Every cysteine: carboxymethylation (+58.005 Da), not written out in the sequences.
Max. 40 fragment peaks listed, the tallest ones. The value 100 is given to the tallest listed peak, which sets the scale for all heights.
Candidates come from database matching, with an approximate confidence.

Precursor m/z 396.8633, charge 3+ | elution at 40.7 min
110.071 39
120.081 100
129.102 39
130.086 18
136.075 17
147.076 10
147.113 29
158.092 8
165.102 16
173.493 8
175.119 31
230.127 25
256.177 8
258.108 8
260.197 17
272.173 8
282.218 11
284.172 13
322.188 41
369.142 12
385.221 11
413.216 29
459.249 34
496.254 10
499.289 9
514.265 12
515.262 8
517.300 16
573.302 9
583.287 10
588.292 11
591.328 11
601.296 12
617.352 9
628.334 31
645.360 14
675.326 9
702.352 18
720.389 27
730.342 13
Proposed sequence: [+27.9949]-RVETSEHFR
Match confidence: likely
Alternative assignments: RVET[+27.9949]SEHFR (unlikely)
Localization is not certain.
Peak assignments for the leading candidate: 110.07 is immonium H; 120.08 is immonium F; 158.09 is y1-NH3; 175.12 is y1; 230.13 is y3^2; 256.18 is a2; 284.17 is b2; 322.19 is y2; 385.22 is a3; 413.22 is b3; 459.25 is y3; 496.25 is b4-H2O; 514.27 is b4; 573.30 is a5; 583.29 is b5-H2O; 588.29 is y4; 601.30 is b5; 675.33 is y5; 730.34 is b6

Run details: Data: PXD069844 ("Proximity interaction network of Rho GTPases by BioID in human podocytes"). The sample derives from Homo sapiens. The sample: material: immortalized podocytes, streptavidin pulldown; treatment: BioID bait Rac1; genotype: nucleotide-free mutant. enzyme=trypsin. Mass spectrometer: Orbitrap Fusion.